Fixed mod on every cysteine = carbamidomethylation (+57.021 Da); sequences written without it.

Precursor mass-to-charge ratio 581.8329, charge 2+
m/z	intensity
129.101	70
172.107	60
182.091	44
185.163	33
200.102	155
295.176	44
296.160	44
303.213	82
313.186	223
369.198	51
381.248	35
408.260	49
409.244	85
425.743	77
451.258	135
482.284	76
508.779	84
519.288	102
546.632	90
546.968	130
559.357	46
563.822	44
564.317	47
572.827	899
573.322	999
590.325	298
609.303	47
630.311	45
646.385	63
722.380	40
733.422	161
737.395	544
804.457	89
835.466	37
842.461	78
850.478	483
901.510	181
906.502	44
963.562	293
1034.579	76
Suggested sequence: QAILFATDRK [secure, 99%]
Modified residues: none | Error: +0.5 ppm | Matched intensity: 77% | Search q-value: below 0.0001 | Source protein: Heme-binding protein A (hbpA, A0A0D8FTQ9) | Location: 300-309 | Measured neutral mass: 1161.651 Da
Fragment assignments: 573.322 -> precursor-NH3²⁺; 572.827 -> precursor-H2O²⁺; 737.395 -> y6; 850.478 -> y7; 590.325 -> y5; 963.562 -> y8; 313.186 -> b3; 200.102 -> b2; 519.288 -> y4; 409.244 -> b4-NH3; 508.779 -> b9²⁺; 303.213 -> y2; 425.743 -> y7²⁺; 482.284 -> y8²⁺; 129.101 -> y1-H2O; 172.107 -> a2; 369.198 -> y6²⁺; 408.260 -> b4-H2O; 296.160 -> b3-NH3; 295.176 -> b3-H2O; 182.091 -> b2-H2O

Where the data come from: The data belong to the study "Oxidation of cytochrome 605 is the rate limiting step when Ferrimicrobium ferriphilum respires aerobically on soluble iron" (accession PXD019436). Taxonomy: Ferrimicrobium acidiphilum DSM 19497. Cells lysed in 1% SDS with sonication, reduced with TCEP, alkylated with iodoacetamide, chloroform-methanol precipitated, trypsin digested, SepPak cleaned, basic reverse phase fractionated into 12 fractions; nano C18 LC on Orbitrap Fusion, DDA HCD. Sample conditions: strain: DSM 19497; material: cells. Digest: trypsin. Tandem mass spectra were obtained on Orbitrap Fusion by means of HCD fragmentation.